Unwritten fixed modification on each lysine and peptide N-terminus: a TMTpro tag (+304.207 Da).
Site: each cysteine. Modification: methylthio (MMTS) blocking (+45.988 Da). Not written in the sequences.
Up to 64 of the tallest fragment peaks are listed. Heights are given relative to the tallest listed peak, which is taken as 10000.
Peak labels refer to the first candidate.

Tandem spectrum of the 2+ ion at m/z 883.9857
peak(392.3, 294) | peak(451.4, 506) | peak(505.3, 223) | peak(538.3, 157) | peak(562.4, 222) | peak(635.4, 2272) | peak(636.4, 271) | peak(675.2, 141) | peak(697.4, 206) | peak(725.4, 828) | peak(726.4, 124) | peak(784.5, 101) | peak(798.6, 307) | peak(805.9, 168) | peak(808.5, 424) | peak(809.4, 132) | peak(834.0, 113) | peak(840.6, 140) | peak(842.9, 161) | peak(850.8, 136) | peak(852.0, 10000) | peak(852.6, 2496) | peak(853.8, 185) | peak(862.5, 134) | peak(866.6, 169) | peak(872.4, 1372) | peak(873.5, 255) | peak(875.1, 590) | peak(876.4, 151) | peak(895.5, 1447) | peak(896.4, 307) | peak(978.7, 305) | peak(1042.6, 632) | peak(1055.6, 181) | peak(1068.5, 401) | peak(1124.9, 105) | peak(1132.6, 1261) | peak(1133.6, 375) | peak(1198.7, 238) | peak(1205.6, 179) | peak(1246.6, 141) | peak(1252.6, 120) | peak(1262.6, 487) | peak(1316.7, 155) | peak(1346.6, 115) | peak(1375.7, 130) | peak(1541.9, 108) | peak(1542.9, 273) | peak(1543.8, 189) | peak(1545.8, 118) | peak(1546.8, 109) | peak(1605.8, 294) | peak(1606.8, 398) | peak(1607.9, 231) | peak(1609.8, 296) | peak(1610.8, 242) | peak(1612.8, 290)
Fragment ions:
- 451.4: y1
- 635.4: y3
- 798.6: y4
- 895.5: y5
- 1042.6: y6
- 1262.6: y8
- 392.3: b1
- 505.3: b2
- 562.4: b3
- 725.4: b4
- 872.4: b5
- 1132.6: b7
- 1316.7: b9
- 697.4: a4
- 875.1: prec-H2O²⁺
- 636.4: y3 isotope
- 726.4: b4 isotope
- 873.5: b5 isotope
- 896.4: y5 isotope
- 1133.6: b7 isotope
Peptide call: SLGYM[Oxidation]PYPSK (99%)
Modifications: oxidation on M5
Formula: C69[13C]14H129N13[15N]4O22S
Intensity explained: 39%
Backbone bonds with an ion: 8 of 9
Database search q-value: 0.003
Protein's organism: Homo sapiens
Stretches of unproven order: P8-S9

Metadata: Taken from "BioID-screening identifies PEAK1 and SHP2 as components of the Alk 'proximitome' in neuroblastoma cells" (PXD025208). This sample is of Homo sapiens origin. Sample conditions: strain: neuroblastoma cell line expressing inducible ALK-BirA*; material: cells; extract: streptavidin pull-down of biotinylated proteins. Digestion enzyme: trypsin. Measured on Orbitrap Fusion Lumos (CID). Fragment tolerance: 0.5 m/z.